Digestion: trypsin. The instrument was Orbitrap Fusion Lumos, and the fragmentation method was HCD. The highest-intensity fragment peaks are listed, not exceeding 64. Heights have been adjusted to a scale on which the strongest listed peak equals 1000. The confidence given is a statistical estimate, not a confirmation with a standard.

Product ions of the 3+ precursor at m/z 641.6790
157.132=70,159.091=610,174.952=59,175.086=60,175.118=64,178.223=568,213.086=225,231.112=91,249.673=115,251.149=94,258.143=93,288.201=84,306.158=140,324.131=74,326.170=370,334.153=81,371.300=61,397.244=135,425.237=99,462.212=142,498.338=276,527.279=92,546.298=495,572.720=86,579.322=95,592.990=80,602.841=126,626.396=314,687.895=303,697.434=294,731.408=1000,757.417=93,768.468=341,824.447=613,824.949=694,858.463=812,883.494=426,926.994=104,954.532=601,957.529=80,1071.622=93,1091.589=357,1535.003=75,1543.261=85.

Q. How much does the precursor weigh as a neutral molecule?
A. 1922.015 Da. Working: subtract the proton mass 1.00728 from the m/z, then multiply by 3.

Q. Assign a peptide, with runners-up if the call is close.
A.
* AGFWSGLLHADAAGAPLLR (prob. 99%)

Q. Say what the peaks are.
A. 175.118 = y1, 288.201 = y2, 498.338 = y4, 249.673 = y4++, 626.396 = y6, 697.434 = y7, 768.468 = y8, 883.494 = y9, 954.532 = y10, 1091.589 = y11, 546.298 = y11++, 602.841 = y12++, 687.895 = y14++, 731.408 = y15++, 824.447 = y16++, 462.212 = b4, 251.149 = int. LH, 258.143 = int. SGL, 306.158 = int. FW-CO, 324.131 = int. HAD, 334.153 = int. FW, 159.091 = imm(W), 824.949 = y16++ isotope

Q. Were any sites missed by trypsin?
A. No site was missed.

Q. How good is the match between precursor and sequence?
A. The deviation from the calculated m/z of 641.6794 is -0.6 ppm.

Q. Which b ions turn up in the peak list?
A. b4.

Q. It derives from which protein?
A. Urease accessory protein UreD (MSMEI_3537, I7FEV3), residues 136 to 154 (shared; other genes: 1).